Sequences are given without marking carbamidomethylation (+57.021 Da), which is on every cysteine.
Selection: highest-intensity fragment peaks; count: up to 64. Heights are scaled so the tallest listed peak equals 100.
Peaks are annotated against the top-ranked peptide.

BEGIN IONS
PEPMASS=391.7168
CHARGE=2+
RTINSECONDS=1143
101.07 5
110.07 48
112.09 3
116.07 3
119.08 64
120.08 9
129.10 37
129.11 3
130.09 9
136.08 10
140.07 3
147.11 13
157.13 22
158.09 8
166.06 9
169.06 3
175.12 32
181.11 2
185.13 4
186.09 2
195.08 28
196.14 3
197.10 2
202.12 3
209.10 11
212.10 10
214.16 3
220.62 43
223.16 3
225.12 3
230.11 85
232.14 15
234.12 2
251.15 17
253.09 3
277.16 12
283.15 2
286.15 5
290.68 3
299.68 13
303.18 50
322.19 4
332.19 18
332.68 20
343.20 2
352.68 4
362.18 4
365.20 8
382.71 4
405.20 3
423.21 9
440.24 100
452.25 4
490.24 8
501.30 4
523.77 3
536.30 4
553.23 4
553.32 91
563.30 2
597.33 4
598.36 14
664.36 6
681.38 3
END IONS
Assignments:
mz,ion
175.12,y1
440.24,y3
553.32,y4
277.16,y4 2+
230.11,b3
158.09,y1-NH3
423.21,y3-NH3
536.30,y4-NH3
212.10,b3-H2O
101.07,a2
202.12,a3
382.71,prec-H2O 2+
110.07,imm. H
112.09,imm. R-NH3
129.11,imm. R
Potential peptides:
  GATLQHR (0.30)
  GATLHQR (0.20)
Observed mass: 781.419 Da

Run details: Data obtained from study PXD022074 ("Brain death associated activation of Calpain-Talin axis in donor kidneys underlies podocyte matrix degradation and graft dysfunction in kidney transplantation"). The sample comes from Homo sapiens. Conditions of this sample: run type: fraction series; material: kidney cortex biopsy, pooled; fraction: gel slice 03. The peptides come from proteins digested with trypsin. Spectra from Q Exactive HF.